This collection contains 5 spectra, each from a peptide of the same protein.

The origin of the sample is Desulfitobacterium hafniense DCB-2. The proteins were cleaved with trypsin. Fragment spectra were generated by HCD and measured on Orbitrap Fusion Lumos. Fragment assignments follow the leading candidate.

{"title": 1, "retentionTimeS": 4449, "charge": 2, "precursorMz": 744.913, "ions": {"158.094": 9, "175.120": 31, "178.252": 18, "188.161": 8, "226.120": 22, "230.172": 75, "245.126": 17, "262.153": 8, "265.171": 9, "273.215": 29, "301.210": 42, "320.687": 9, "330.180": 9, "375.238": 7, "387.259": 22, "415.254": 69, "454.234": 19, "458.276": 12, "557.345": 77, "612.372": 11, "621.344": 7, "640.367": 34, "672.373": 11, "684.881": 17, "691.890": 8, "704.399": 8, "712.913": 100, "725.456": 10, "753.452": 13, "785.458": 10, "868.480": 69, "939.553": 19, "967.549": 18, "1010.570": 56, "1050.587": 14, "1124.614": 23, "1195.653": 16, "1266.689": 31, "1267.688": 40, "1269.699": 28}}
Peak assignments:
158.094 y1-NH3
175.120 y1
230.172 intact tag
245.126 y2-NH3
262.153 y2
273.215 a1
301.210 b1
375.238 y3
387.259 a2
415.254 b2
454.234 int. PQID
458.276 y4-CH4SO
557.345 y5-CH4SO
612.372 a4
621.344 y5
640.367 b4
672.373 y6-CH4SO
712.913 parent-CH4SO 2+
725.456 a5
753.452 b5
785.458 y7-CH4SO
868.480 b6
939.553 a7
967.549 b7
1010.570 y9-CH4SO
1050.587 b8-CH4SO
1124.614 y10-CH4SO
Sequence: [+229.1629]-ANPQIDVM[+15.9949]ISR (0.99)

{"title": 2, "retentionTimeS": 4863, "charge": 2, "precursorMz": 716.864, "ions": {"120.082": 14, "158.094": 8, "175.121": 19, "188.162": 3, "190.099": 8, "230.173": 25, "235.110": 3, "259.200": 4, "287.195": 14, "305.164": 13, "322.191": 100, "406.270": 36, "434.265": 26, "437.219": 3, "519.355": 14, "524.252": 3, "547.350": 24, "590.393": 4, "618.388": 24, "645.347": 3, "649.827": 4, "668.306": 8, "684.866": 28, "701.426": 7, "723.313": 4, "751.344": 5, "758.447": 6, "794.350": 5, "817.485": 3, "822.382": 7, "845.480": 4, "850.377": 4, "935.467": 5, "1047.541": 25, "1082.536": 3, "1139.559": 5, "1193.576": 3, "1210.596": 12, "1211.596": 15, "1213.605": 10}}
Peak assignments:
120.082 imm(F)
158.094 y1-NH3
175.121 y1
230.173 intact tag
259.200 a1
287.195 b1
305.164 y2-NH3
322.191 y2
406.270 a2
434.265 b2
437.219 y3
519.355 a3
524.252 y4
547.350 b3
590.393 a4
618.388 b4
668.306 y6
684.866 parent-CH4SO 2+
701.426 b5-CH4SO
751.344 y7-CH4SO
758.447 b6-CH4SO
822.382 y8-CH4SO
845.480 b7-CH4SO
935.467 y9-CH4SO
1047.541 b9-CH4SO
1082.536 y10-CH4SO
Sequence: [+229.1629]-GFLAM[+15.9949]GSSDFR (0.99)

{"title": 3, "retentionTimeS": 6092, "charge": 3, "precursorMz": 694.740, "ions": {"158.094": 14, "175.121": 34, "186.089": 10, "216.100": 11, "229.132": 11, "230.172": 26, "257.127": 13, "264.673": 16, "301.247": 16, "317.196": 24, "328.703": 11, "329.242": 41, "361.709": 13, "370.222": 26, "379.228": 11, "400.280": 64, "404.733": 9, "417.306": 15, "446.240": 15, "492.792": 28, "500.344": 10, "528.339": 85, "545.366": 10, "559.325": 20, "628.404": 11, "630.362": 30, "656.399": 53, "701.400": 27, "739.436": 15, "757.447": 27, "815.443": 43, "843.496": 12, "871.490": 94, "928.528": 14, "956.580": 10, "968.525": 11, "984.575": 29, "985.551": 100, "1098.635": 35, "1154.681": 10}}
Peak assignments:
158.094 y1-NH3
175.121 y1
186.089 int. NA
216.100 int. TN
229.132 y2-NH3
230.172 intact tag
257.127 int. QQ
301.247 a1
317.196 y3
329.242 b1
400.280 b2
446.240 y4
500.344 a3
528.339 b3
559.325 y5
628.404 a4
630.362 y6
656.399 b4
701.400 y7
739.436 b5-H2O
757.447 b5
815.443 y8
843.496 a6
871.490 b6
928.528 y9
956.580 a7
968.525 y10-NH3
984.575 b7
985.551 y10
1098.635 y11
1154.681 b9
Sequence: [+229.1629]-VAQQTNLLGLNAAIEAAR (0.99)

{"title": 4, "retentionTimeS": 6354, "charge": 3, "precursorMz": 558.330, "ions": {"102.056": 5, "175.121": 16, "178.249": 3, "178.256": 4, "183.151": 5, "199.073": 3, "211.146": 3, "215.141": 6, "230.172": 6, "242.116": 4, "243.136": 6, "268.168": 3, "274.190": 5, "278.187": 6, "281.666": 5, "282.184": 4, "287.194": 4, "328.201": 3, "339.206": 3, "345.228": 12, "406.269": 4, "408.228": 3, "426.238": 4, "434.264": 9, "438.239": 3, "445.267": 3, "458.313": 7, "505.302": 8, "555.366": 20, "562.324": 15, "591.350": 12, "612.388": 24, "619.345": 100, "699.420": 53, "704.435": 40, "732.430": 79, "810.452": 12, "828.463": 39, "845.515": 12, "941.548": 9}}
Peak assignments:
102.056 imm(E)
175.121 y1
183.151 int. PL-CO
211.146 int. PL
215.141 int. LE-CO
230.172 intact tag
242.116 int. SGP
243.136 int. LE
268.168 int. GPL
274.190 y2
278.187 y5 2+
282.184 int. PLA
287.194 b1
328.201 y3-NH3
339.206 int. GPLA
345.228 y3
406.269 a2
434.264 b2
458.313 y4
505.302 b3
555.366 y5
562.324 b4
591.350 a5
612.388 y6
619.345 b5
699.420 y7
704.435 a6
732.430 b6
810.452 y8-H2O
828.463 y8
845.515 b7
941.548 y9
Sequence: [+229.1629]-GFAGGLLESGPLAVR (0.99)

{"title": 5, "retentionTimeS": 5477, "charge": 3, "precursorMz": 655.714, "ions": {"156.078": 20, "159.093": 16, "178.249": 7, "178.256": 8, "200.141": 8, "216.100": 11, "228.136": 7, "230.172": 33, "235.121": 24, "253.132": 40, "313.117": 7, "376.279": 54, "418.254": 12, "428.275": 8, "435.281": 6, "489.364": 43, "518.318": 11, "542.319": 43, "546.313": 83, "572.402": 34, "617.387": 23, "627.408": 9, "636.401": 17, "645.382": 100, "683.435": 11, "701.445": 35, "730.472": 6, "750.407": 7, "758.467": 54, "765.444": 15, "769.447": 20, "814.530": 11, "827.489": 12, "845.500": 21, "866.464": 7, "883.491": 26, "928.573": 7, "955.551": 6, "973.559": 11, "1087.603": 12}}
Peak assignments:
200.141 int. QV-CO
216.100 int. SQ
228.136 int. QV
230.172 intact tag
376.279 y1
418.254 b2
489.364 y2
518.318 a3
546.313 b3
572.402 y3-CH4SO
617.387 a4
636.401 y3
645.382 b4
701.445 y4-CH4SO
730.472 a5
758.467 b5
765.444 y4
814.530 y5-CH4SO
827.489 b6-H2O
845.500 b6
928.573 y6-CH4SO
955.551 b7-H2O
973.559 b7
1087.603 b8
Sequence: [+229.1629]-STQVLSQNLEM[+15.9949]LK[+229.1629] (0.99)

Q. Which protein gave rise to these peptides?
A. Methyl-accepting chemotaxis sensory transducer (Dhaf_4636, B8FXN6).

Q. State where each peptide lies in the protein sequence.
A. ANPQIDVMISR (44-54), GFLAMGSSDFR (101-111), GFAGGLLESGPLAVR (157-171), VAQQTNLLGLNAAIEAAR (257-274), STQVLSQNLEMLK (334-346).

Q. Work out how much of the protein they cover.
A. 68 of 356 residues; coverage 19%.